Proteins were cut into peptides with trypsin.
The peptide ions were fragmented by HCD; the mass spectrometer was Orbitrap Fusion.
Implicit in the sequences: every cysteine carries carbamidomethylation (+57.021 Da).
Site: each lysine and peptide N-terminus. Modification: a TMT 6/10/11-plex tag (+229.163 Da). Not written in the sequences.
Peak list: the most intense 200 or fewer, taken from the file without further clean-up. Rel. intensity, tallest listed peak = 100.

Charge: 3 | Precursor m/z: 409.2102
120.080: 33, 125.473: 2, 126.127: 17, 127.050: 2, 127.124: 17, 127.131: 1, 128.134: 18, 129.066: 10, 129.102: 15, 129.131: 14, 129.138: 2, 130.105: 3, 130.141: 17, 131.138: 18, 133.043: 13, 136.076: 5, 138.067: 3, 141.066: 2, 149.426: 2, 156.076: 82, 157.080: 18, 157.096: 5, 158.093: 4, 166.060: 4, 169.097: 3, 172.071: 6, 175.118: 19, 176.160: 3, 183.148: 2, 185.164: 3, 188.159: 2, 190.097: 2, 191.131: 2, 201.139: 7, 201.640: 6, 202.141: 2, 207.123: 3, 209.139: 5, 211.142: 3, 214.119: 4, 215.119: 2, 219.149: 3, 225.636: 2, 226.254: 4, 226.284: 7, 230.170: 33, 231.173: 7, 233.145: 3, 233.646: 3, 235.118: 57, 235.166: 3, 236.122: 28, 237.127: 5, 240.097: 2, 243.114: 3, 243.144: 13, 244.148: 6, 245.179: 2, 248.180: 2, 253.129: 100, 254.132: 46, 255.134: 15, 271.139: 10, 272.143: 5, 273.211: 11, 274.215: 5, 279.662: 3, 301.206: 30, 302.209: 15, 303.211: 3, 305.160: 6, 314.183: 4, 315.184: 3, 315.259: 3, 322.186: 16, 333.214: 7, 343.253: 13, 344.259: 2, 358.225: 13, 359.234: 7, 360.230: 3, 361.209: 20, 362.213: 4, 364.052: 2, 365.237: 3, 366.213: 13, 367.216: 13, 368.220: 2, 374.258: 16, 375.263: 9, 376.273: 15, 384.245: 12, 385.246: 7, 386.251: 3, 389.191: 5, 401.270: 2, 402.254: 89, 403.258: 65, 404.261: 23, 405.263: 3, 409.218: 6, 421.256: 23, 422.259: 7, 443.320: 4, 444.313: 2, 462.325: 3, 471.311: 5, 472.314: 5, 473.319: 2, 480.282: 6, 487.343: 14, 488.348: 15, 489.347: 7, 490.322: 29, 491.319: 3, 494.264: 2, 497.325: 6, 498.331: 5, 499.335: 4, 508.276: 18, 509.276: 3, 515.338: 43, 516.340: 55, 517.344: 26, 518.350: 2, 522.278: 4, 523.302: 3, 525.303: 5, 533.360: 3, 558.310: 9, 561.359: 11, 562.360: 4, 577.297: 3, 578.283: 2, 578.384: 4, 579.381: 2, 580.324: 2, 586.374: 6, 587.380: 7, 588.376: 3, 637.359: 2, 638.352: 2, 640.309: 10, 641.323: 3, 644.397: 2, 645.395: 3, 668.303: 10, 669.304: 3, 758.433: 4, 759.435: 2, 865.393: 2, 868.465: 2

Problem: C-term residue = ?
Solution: Arginine (R)

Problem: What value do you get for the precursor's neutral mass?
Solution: The calculation (m/z − 1.00728) × 3 returns 1224.609 Da.

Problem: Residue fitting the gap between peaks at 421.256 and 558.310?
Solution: The separation is 137.054, consistent with histidine (H) at residue mass 137.059.

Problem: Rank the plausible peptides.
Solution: MFCHVFR
ID confidence: 0.98

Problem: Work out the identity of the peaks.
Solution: 120.080 -> Imm-F | 126.127 -> reporter | 127.124 -> reporter | 127.131 -> reporter | 128.134 -> reporter | 129.131 -> reporter | 129.138 -> reporter | 130.141 -> reporter | 131.138 -> reporter | 133.043 -> Imm-C(cam) | 158.093 -> y(1)-NH3 | 175.118 -> y(1) | 230.170 -> tag ion | 231.173 -> tag ion iso1 | 279.662 -> y(4)++ | 305.160 -> y(2)-NH3 | 322.186 -> y(2) | 333.214 -> a(1) | 361.209 -> b(1) | 362.213 -> b(1) iso1 | 421.256 -> y(3) | 422.259 -> y(3) iso1 | 480.282 -> a(2) | 508.276 -> b(2) | 509.276 -> b(2) iso1 | 558.310 -> y(4) | 640.309 -> a(3) | 668.303 -> b(3) | 669.304 -> b(3) iso1

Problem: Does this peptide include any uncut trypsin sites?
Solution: None.

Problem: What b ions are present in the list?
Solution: b1, b2 and b3.

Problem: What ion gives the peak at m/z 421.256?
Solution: That peak, m/z 421.256, is y(3): the last 3 residues (VFR), charge 1+.

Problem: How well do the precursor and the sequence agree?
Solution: The calculated m/z comes out at 409.2106, for an error of -0.9 ppm.